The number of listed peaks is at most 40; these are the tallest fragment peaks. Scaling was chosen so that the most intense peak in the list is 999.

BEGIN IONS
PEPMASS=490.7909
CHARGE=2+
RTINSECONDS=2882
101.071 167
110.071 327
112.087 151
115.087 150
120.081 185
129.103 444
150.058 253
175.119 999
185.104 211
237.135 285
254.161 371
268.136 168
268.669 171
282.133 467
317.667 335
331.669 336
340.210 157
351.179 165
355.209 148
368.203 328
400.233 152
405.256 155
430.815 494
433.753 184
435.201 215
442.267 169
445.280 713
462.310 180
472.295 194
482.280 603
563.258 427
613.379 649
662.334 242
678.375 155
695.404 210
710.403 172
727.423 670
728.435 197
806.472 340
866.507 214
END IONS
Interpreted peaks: 175.119: y1 +R | 613.379: y5 | 727.423: y6 +N | 442.267: y7++ +R | 254.161: b2 +PR | 368.203: b3 +N | 678.375: b6 +PVN | 806.472: b7 +K | 400.233: y3-NH3 | 710.403: y6-NH3 | 866.507: y7-NH3 | 433.753: y7-NH3++ | 237.135: b2-NH3 | 351.179: b3-NH3 | 340.210: a3 | 482.280: prec-NH3++ | 112.087: immonium R-NH3
Shortlist:
1. PRNPVNKR [almost certain, 99%]
Mods: none
Error: -0.3 ppm
Protein: Spliceosome-associated protein CWC27 homolog (CWC27, Q6UX04)
Taxon: Homo sapiens
Stretches of unproven order: P4-N6

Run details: Species of origin: Homo sapiens. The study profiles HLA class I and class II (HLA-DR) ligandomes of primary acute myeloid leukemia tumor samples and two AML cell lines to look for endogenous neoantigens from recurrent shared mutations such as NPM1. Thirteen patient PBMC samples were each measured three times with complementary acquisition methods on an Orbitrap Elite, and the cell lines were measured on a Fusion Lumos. Sample conditions: material: peripheral blood mononuclear cells; clinical group: acute myeloid leukemia; extract: HLA-bound peptides (immunoprecipitation). These are peptides measured without any protease digest. MS2 fragmentation method: HCD.